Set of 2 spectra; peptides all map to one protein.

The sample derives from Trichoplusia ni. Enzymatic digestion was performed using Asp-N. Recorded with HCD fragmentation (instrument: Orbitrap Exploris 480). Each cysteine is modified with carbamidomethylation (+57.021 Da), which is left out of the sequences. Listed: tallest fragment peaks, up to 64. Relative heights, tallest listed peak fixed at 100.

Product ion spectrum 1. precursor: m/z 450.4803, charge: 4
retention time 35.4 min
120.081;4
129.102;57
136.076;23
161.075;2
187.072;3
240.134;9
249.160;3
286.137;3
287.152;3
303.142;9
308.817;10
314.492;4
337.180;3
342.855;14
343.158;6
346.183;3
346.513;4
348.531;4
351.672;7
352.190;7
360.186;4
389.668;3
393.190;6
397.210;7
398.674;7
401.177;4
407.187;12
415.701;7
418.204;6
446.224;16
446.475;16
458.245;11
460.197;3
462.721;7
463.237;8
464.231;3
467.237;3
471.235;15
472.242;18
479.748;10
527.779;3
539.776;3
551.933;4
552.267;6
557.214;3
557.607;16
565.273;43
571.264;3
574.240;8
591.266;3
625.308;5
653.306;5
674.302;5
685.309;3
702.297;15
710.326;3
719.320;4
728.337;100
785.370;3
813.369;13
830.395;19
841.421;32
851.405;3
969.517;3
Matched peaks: 418.204: y4+, 565.273: y5+ +F, 728.337: y6+ +Y, 841.421: y7+ +I, 969.517: y8+ +K, 557.607: y14+++, 351.672: b6++, 830.395: b7+ +Q, 415.701: b7++, 479.748: b8++ +K, 187.072: y2-H2O+, 401.177: y4-NH3+, 710.326: y6-H2O+, 571.264: b5-NH3+, 286.137: b5-NH3++, 685.309: b6-NH3+, 343.158: b6-NH3++, 813.369: b7-NH3+, 407.187: b7-NH3++, 471.235: b8-NH3++, 527.779: b9-NH3++, 446.224: precursor-NH3++++, 460.197: GMRD internal, 467.237: YFR internal, 120.081: immonium F, 136.076: immonium Y, 446.475: precursor-NH3++++ isotope
Putative peptide: KGMRDNQKIYFRGEG 0.99

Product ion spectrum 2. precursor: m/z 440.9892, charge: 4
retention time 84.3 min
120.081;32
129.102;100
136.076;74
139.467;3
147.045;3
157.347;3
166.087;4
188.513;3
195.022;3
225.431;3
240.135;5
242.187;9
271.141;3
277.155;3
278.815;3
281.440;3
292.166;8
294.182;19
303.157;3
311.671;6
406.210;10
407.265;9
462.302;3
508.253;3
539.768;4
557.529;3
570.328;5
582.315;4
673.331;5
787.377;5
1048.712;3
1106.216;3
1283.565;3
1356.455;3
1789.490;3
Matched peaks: 166.087: y1+ +F, 294.182: y2+ +K, 407.265: y3+ +I, 570.328: y4+ +Y, 292.166: b2+ +YK, 406.210: b3+ +N, 303.157: b7+++, 539.768: b9++ +GN, 277.155: y2-NH3+, 242.187: IK internal, 673.331: PFEKGN internal, 120.081: immonium F, 136.076: immonium Y
Putative peptide: YKNPFEKGNLYIKF 0.99

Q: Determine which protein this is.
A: DnaJ homolog subfamily A member 2-like (LOC113501015, A0A7E5WAV9).

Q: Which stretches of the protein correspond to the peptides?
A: KGMRDNQKIYFRGEG (217-231), YKNPFEKGNLYIKF (314-327).

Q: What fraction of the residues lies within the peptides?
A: They account for 29 of the protein's 403 residues (7%).